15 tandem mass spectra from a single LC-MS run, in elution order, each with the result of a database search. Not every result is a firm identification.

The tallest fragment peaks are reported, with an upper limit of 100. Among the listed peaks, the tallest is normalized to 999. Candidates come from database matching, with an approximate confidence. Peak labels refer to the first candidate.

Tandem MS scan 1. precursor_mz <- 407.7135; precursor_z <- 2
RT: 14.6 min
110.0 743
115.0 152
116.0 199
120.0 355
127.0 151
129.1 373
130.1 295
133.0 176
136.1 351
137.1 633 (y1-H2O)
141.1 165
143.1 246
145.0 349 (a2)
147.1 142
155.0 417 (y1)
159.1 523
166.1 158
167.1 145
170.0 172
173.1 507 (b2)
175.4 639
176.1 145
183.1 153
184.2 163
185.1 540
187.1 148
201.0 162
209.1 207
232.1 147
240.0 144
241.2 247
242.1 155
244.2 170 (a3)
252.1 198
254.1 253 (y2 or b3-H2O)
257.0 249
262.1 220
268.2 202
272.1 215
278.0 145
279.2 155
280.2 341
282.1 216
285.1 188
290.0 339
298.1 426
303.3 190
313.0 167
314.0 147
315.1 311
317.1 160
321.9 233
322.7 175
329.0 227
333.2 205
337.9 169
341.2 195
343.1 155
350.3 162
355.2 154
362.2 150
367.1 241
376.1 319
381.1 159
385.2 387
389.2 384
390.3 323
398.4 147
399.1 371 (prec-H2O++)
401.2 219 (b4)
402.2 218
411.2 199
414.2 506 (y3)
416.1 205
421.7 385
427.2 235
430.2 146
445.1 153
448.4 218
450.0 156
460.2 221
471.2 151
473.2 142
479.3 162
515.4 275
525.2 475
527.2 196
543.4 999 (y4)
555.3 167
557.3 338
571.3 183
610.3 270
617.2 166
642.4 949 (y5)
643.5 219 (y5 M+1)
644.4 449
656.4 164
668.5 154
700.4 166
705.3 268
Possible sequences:
* ATVEC(cam)VK(+8) [probable]
Calculated mass: 813.4146 Da
Mass error: -2.6 ppm
Cleavages seen: 4 of 6
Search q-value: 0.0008
Species: Homo sapiens
Measured neutral mass: 813.412 Da
Order not shown by the fragments: A1-T2, C5-V6

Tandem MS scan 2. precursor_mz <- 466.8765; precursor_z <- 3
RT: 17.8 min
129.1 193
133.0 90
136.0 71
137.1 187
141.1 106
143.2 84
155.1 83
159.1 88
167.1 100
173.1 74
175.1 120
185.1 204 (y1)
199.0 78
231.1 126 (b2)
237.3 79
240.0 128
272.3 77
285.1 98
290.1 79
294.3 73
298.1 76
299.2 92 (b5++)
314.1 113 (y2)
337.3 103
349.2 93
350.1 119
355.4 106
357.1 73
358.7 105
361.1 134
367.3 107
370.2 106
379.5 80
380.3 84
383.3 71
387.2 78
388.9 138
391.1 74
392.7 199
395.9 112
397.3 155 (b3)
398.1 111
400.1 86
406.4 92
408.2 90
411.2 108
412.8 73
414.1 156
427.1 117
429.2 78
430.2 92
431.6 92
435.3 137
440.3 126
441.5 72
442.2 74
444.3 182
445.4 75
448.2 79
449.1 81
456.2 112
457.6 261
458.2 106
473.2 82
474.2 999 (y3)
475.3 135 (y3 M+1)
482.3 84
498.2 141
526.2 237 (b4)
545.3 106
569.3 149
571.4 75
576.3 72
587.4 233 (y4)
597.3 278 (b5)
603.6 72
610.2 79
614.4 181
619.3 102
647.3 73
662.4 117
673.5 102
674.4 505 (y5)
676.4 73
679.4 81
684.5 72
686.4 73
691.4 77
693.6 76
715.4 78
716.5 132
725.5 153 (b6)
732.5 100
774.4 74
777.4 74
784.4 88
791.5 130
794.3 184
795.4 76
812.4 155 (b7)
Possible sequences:
* DDR(+10)EAQSIC(cam)ER(+10) [confident]
Calculated mass: 1397.6108 Da
Mass error: -2.3 ppm
Cleavages seen: 9 of 10
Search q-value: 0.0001
Measured neutral mass: 1397.608 Da
Order not shown by the fragments: none

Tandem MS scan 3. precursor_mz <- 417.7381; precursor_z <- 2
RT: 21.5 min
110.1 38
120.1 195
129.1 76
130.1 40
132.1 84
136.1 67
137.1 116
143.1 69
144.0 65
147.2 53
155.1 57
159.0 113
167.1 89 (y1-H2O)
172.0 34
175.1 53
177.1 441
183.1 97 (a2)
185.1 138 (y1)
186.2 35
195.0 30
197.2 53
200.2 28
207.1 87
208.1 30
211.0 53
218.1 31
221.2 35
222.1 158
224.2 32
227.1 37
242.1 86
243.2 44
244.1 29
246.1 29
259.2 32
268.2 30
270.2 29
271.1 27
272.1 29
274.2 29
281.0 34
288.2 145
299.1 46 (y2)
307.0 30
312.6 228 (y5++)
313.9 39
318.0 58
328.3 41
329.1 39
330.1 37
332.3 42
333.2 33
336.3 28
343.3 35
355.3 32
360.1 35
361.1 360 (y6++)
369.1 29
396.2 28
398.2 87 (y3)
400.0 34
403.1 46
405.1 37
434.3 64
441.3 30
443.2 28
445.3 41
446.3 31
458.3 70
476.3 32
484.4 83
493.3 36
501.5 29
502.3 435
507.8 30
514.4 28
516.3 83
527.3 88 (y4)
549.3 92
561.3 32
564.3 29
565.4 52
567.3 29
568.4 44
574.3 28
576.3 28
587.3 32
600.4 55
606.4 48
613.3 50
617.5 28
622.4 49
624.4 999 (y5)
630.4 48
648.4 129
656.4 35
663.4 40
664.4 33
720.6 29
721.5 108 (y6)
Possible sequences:
* LPPEVNR(+10) [confident]
Calculated mass: 833.4635 Da
Mass error: -2.2 ppm
Cleavages seen: 6 of 6
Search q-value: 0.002
Species: Homo sapiens
Measured neutral mass: 833.462 Da
Order not shown by the fragments: none

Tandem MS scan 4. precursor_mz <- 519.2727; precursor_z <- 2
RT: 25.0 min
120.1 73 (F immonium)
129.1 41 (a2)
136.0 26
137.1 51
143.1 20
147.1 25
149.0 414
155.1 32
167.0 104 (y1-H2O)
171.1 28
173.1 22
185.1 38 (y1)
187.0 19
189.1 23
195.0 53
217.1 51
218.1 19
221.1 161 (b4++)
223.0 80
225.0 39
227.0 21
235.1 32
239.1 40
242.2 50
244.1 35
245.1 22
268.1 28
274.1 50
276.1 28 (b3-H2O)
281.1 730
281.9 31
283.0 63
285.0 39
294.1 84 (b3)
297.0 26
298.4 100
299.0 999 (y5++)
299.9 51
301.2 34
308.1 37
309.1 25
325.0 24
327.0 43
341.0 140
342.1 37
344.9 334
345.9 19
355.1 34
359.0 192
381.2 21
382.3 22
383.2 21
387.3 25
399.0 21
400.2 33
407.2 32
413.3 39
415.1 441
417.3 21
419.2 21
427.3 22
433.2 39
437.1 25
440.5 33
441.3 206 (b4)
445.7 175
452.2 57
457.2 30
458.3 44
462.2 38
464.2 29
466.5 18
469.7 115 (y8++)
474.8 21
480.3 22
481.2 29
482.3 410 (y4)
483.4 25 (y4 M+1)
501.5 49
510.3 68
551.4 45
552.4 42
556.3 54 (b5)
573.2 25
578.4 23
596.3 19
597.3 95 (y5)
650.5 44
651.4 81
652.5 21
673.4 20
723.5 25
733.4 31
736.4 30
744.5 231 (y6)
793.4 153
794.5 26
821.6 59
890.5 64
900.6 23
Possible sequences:
* VGHFDPVTR(+10) [probable]
Calculated mass: 1036.5329 Da
Mass error: -2.0 ppm
Cleavages seen: 5 of 8
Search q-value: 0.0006
Species: Homo sapiens
Measured neutral mass: 1036.531 Da
Order not shown by the fragments: G2-H3, P6-T8

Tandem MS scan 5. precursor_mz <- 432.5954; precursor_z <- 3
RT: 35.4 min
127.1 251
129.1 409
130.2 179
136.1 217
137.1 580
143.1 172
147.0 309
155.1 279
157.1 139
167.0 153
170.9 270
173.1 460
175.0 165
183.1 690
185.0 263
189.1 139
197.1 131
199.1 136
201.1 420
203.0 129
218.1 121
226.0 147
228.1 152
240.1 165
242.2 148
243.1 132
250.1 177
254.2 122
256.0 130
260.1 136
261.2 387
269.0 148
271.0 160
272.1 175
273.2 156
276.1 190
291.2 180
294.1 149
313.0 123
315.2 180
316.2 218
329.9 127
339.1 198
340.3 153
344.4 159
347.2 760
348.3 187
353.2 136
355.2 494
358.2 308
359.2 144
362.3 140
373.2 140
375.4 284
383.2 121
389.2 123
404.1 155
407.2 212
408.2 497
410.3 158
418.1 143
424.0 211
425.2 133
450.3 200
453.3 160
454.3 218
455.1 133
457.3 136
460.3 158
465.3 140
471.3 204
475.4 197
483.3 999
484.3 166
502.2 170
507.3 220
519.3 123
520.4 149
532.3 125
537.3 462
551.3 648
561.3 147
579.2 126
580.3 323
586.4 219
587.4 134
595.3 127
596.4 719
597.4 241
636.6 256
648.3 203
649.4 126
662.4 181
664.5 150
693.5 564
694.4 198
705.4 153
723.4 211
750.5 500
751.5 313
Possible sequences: no peptide assigned
Measured neutral mass: 1294.764 Da

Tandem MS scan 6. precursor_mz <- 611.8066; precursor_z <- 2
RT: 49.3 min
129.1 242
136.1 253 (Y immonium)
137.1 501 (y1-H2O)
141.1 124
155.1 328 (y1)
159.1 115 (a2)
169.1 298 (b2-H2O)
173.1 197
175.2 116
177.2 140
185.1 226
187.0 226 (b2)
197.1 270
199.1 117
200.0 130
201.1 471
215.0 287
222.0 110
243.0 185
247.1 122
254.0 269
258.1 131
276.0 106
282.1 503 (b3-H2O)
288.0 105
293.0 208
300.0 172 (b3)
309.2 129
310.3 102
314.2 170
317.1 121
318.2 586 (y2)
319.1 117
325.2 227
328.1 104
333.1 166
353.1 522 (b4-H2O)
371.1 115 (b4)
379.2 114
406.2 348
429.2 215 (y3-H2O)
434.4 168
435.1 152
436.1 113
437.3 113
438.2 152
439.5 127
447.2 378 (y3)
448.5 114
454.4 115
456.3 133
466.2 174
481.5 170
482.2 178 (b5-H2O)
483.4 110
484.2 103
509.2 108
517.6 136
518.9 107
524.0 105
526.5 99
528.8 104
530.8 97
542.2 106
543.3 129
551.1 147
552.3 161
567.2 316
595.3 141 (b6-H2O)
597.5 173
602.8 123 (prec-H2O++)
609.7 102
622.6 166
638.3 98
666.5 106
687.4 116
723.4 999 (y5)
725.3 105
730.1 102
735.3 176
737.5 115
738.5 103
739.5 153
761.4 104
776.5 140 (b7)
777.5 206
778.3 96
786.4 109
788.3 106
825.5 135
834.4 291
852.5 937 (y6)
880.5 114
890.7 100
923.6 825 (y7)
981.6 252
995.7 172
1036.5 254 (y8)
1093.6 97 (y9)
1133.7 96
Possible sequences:
* EGLAELYEYK(+8) [confident]
Calculated mass: 1221.6009 Da
Mass error: -1.8 ppm
Cleavages seen: 8 of 9
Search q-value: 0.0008
Species: Homo sapiens
Measured neutral mass: 1221.599 Da
Order not shown by the fragments: L6-Y7

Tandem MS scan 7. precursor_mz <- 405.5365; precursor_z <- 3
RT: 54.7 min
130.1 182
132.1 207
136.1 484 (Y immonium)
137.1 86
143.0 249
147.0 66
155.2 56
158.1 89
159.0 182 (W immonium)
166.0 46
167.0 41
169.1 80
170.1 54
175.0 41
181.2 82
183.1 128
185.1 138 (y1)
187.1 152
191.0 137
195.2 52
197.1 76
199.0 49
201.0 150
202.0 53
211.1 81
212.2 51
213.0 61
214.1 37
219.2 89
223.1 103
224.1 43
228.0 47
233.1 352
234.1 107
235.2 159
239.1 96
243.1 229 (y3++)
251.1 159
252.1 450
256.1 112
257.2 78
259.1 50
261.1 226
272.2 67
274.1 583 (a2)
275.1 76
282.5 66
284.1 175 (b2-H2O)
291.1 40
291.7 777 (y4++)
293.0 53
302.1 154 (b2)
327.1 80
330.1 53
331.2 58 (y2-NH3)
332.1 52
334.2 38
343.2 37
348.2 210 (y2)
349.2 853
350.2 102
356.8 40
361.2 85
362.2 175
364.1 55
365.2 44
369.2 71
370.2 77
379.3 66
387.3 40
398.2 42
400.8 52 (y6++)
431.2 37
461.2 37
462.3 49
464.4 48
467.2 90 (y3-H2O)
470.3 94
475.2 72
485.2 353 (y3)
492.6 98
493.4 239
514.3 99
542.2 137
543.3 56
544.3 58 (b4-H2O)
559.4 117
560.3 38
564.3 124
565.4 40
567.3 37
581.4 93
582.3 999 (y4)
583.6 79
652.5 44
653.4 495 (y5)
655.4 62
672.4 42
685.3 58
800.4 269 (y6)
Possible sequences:
* DWLFAPHYR(+10) [confident]
Calculated mass: 1213.5908 Da
Mass error: -2.6 ppm
Cleavages seen: 7 of 8
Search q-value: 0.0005
Species: Homo sapiens
Measured neutral mass: 1213.588 Da
Order not shown by the fragments: D1-W2

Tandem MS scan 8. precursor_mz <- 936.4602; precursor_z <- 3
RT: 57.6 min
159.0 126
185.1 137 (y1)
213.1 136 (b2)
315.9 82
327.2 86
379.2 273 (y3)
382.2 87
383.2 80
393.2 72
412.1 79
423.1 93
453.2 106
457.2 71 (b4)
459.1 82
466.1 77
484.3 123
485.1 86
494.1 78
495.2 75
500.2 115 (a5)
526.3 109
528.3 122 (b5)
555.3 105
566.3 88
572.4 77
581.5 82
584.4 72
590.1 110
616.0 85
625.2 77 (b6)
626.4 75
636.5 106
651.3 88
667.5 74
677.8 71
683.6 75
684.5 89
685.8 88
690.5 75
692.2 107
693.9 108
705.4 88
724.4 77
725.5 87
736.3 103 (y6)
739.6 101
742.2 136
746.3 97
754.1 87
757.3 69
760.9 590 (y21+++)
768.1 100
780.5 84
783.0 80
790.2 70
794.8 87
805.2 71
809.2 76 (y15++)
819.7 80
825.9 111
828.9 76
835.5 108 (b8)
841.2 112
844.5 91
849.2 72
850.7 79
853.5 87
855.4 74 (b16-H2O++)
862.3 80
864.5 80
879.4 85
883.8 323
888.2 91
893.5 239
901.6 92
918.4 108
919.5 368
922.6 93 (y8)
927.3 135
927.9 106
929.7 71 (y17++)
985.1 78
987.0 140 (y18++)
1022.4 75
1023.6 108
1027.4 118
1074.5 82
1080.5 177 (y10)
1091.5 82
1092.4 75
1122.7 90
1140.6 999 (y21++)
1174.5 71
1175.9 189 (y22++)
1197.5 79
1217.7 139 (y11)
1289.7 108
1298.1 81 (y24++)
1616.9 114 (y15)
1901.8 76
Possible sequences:
* IVEDAPPIDLQAEAQHASGEVEEPPR(+10) [confident]
Calculated mass: 2806.3649 Da
Mass error: -2.2 ppm
Cleavages seen: 13 of 25
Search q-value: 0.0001
Species: Homo sapiens
Measured neutral mass: 2806.359 Da
Order not shown by the fragments: I1-V2, E3-D4, P7-I8, L10-Q11, A12-Q15, A17-S18, G19-E20, V21-E23

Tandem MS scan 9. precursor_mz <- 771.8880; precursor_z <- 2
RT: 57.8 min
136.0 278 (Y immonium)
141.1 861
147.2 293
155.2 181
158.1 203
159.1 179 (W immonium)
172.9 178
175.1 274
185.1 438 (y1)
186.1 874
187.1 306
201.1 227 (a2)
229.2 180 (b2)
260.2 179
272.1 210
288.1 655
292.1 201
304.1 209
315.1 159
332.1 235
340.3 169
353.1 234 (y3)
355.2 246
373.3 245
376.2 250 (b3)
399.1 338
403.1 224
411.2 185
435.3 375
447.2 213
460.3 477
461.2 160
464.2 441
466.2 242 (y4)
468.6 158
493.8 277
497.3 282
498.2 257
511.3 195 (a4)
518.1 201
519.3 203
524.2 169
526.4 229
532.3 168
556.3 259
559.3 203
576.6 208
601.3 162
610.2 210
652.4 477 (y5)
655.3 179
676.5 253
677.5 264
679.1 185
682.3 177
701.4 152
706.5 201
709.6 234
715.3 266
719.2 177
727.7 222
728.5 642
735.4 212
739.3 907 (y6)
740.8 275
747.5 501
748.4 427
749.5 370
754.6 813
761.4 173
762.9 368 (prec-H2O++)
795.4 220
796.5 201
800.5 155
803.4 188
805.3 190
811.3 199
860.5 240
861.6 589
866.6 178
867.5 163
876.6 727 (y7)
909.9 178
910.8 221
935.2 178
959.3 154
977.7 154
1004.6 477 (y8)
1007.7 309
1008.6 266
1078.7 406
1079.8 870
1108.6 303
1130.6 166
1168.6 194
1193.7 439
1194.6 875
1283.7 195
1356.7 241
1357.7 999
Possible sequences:
* LDFYQHSWLPAR(+10) [probable]
Calculated mass: 1541.7655 Da
Mass error: -2.6 ppm
Cleavages seen: 9 of 11
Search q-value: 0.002
Species: Homo sapiens
Measured neutral mass: 1541.761 Da
Order not shown by the fragments: L1-D2, P10-A11

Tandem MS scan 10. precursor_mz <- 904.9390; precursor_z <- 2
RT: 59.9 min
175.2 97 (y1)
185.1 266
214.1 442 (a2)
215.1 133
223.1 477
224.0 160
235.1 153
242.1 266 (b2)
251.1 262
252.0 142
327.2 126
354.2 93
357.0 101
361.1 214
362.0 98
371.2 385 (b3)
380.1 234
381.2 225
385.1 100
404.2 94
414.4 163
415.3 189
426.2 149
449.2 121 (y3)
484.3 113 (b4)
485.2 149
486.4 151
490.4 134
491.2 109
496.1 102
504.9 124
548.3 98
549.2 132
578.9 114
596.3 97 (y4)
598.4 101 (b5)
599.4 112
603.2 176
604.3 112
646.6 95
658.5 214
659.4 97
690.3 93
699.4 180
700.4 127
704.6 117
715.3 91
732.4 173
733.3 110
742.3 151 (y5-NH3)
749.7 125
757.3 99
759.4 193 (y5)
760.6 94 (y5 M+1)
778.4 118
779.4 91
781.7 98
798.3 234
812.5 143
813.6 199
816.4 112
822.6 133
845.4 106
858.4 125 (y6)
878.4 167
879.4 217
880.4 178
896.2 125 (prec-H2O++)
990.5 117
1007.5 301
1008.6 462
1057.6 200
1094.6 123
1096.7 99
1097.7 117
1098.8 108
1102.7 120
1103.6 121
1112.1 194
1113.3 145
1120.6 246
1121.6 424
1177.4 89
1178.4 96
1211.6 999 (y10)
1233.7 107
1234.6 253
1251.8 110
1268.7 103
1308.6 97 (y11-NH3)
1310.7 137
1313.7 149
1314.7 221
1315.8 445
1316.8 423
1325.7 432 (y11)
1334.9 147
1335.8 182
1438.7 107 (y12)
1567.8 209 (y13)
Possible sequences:
* (cam)-AIELNPANAVYFC(cam)NR [likely]
Measured neutral mass: 1807.863 Da

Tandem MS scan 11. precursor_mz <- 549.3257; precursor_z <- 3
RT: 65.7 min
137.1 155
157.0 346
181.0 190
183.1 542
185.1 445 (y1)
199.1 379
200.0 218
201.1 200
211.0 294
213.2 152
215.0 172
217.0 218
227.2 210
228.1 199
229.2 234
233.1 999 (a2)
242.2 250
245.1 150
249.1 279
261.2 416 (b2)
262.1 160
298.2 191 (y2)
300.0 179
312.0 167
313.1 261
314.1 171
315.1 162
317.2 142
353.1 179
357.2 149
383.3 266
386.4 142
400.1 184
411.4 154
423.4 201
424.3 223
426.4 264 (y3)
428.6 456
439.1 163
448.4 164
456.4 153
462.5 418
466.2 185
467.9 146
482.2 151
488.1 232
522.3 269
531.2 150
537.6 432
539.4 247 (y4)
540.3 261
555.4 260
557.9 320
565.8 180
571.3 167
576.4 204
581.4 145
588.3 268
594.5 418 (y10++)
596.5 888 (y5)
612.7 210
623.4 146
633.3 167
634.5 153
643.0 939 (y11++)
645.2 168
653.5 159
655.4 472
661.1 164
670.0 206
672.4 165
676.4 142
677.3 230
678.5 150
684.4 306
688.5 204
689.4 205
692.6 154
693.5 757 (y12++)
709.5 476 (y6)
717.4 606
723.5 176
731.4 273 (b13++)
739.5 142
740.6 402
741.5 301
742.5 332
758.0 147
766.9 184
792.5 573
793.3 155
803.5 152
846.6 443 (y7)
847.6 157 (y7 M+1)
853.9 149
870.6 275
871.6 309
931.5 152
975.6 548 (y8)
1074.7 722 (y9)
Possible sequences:
* IFTPIVEHLGLQIR(+10) [confident]
Calculated mass: 1644.9591 Da
Mass error: -2.3 ppm
Cleavages seen: 12 of 13
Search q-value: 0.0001
Species: Homo sapiens
Measured neutral mass: 1644.955 Da
Order not shown by the fragments: I1-F2

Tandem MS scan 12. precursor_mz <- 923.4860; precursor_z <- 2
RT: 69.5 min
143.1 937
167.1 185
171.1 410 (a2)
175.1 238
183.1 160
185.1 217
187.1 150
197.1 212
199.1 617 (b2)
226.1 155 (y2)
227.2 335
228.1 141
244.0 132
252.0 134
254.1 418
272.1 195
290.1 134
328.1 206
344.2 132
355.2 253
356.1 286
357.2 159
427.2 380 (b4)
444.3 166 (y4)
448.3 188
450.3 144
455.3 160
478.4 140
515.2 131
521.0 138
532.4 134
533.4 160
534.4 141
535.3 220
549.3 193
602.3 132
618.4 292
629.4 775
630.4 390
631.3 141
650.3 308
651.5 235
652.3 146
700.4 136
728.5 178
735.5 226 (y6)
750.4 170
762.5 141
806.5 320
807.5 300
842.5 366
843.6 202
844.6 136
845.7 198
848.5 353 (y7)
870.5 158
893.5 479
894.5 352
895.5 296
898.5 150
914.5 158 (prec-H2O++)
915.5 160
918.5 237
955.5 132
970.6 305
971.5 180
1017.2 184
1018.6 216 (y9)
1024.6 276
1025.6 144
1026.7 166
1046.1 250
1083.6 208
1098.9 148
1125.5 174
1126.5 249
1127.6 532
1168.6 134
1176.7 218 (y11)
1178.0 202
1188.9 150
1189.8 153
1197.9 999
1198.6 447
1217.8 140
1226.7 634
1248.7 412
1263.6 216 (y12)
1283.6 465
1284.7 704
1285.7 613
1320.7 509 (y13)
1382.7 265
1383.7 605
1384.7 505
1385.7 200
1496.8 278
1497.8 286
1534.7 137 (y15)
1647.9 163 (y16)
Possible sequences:
* VVLDVGSGTGILC(cam)MFAAK(+8) [probable]
Calculated mass: 1844.9620 Da
Mass error: -2.5 ppm
Cleavages seen: 11 of 17
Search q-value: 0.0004
Species: Homo sapiens
Measured neutral mass: 1844.957 Da
Order not shown by the fragments: G8-T9, G10-I11, C13-M14, F15-A16, A17-K18

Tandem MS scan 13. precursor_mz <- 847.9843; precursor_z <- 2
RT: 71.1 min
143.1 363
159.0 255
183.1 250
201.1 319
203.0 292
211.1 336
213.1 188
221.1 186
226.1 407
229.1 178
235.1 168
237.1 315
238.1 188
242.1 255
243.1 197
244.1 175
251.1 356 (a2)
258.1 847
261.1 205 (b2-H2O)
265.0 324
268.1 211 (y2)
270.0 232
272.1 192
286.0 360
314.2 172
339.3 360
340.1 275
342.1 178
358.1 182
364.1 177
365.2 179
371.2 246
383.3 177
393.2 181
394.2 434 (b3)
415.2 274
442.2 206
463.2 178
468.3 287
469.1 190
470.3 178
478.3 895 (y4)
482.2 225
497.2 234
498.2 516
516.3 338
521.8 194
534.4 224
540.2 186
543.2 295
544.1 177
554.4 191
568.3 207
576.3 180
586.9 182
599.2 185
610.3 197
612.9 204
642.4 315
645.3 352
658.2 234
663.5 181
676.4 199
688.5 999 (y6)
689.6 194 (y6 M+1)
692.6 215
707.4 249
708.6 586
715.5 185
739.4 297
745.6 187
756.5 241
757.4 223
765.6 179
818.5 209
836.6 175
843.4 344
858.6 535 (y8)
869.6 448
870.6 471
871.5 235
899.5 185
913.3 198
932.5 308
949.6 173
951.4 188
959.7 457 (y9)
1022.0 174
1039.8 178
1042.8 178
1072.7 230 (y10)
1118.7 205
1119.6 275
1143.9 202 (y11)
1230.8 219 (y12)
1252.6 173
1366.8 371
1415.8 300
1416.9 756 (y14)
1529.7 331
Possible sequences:
* FMDASALTGIPLPLIK(+8) [confident]
Calculated mass: 1693.9568 Da
Mass error: -1.6 ppm
Cleavages seen: 10 of 15
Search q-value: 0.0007
Species: Homo sapiens
Measured neutral mass: 1693.954 Da
Order not shown by the fragments: F1-M2, G9-I10, P11-L12, P13-L14, I15-K16

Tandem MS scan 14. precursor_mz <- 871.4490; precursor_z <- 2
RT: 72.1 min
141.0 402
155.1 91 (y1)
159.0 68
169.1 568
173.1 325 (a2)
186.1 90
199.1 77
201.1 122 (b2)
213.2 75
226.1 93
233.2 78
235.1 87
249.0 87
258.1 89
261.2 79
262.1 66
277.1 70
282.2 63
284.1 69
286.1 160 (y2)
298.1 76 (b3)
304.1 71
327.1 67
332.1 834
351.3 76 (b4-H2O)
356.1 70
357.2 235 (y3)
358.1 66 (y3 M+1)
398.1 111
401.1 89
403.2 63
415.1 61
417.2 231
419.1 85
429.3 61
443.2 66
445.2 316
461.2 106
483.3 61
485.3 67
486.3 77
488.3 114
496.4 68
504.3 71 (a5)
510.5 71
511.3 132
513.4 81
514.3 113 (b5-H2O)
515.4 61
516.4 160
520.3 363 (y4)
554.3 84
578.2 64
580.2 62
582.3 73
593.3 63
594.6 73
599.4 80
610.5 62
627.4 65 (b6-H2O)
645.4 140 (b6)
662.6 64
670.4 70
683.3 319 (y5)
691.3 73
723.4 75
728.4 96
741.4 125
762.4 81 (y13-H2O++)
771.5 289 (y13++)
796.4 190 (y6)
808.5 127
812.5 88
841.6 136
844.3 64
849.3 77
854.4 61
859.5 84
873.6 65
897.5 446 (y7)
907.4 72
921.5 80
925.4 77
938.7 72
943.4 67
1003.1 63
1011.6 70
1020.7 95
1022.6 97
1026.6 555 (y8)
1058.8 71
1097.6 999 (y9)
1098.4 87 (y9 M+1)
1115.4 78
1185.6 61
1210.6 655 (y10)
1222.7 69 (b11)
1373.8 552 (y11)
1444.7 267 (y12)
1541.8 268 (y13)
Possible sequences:
* SIPAYLAETLYYAMK(+8) [confident]
Calculated mass: 1740.8888 Da
Mass error: -3.1 ppm
Cleavages seen: 13 of 14
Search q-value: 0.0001
Species: Homo sapiens
Measured neutral mass: 1740.883 Da
Order not shown by the fragments: S1-I2

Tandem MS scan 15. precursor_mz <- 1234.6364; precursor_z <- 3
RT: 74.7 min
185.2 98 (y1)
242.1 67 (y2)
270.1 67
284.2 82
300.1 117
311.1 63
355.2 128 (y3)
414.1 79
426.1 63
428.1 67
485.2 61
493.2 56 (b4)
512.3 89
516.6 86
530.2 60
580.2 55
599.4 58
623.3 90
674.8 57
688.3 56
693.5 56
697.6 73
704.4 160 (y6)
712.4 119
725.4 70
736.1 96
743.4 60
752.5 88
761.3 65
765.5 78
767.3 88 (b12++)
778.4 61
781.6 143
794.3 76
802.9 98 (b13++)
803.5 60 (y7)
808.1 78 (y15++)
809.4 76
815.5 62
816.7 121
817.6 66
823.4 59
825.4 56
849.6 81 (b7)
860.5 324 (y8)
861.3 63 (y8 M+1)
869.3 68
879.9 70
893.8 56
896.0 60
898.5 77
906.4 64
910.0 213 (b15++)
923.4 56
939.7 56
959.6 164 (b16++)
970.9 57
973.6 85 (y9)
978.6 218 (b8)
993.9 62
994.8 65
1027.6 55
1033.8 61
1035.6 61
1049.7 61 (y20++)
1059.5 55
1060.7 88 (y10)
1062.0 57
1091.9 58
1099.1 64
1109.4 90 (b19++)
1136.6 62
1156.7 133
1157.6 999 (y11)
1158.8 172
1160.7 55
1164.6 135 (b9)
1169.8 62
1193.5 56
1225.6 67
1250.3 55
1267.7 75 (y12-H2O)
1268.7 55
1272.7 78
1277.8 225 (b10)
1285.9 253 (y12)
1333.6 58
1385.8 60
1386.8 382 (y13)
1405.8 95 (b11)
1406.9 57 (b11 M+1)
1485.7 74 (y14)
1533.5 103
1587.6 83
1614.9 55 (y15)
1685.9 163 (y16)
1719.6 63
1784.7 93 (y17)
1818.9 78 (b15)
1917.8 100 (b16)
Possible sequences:
* LIHEQDLEWLQQADVVVAEVTQPSLGVGYELGR(+10) [confident]
Calculated mass: 3700.8976 Da
Mass error: -2.8 ppm
Cleavages seen: 24 of 32
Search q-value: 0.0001
Species: Homo sapiens
Measured neutral mass: 3700.887 Da
Order not shown by the fragments: L1-E4, Q5-L7, D14-V15, G28-E30

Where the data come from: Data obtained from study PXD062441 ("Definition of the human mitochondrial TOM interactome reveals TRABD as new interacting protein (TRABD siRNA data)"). Origin (species): Homo sapiens. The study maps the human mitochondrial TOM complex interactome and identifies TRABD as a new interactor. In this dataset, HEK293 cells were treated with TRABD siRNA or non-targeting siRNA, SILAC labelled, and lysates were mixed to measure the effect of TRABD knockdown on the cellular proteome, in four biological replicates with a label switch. SILAC-labelled HEK293 Flp-In T-REx cells, siRNA knockdown for 72 h, equal lysate amounts mixed, urea lysis, reduction/alkylation, tryptic in-solution digestion; Vanquish Neo UHPLC coupled to Orbitrap Ascend Tribrid. Sample conditions: strain: HEK293 Flp-In T-REx; material: whole cell lysate; medium: SILAC DMEM high glucose with 10% dialyzed FBS; time: 72 h after siRNA transfection; silac mix: TRABD siRNA versus non-targeting siRNA. Protein digestion was performed with trypsin. The instrument in this experiment was Orbitrap Ascend; ions were fragmented by HCD. Fragment tolerance: 0.5 m/z.